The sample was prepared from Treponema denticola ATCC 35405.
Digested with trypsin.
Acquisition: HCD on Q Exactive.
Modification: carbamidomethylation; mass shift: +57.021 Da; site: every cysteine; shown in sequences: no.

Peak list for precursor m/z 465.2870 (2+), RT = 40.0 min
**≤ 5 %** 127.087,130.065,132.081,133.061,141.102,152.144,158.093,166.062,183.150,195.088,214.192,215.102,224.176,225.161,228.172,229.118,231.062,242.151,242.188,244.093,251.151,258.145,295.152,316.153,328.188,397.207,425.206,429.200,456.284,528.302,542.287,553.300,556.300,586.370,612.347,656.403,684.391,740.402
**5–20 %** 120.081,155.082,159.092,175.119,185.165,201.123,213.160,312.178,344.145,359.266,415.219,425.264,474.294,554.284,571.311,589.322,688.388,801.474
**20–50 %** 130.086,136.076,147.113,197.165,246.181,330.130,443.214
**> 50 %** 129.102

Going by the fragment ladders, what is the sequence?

At charge 2+, a precursor m/z of 465.2870 gives a neutral mass of 928.559 Da.

Series: y; read from: C-terminus; start: water plus a proton (19.018):
y1 147.113: +128.095 = K
y2 246.181: +99.068 = V
y3 359.266: +113.085 = L/I
y4 474.294: +115.028 = D
y5 589.322: +115.028 = D
y6 688.388: +99.066 = V
y7 801.474: +113.086 = L/I
Interval from the last y ion to the full peptide (MH+): 128.09 = K

b ladder, starting at 1.007 for a proton, read from the N-terminus:
b2 242.188: +241.181 = possibly K + L/I
b4 456.284: +214.096 = possibly D + V
b5 571.311: +115.027 = D
b6 684.391: +113.080 = L/I
From the end of the b ladder to the whole peptide (MH+, less water): 227.17 = possibly K + V

Matched to KIVDDIVK, 928.559 Da calc. The mass differences alone cannot distinguish L from I.

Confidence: 0.99
Annotated peaks:
129.102	y1-H2O+
130.086	y1-NH3+
147.113	y1+
214.192	a2+
224.176	b2-H2O+
225.161	b2-NH3+
228.172	y2-H2O+
242.188	b2+
246.181	y2+
328.188	int. IVD
330.130	int. VDD
344.145	int. DDI
359.266	y3+
443.214	int. IVDD
456.284	b4+
474.294	y4+
553.300	b5-H2O+
554.284	b5-NH3+
571.311	b5+
589.322	y5+
656.403	a6+
684.391	b6+
688.388	y6+
801.474	y7+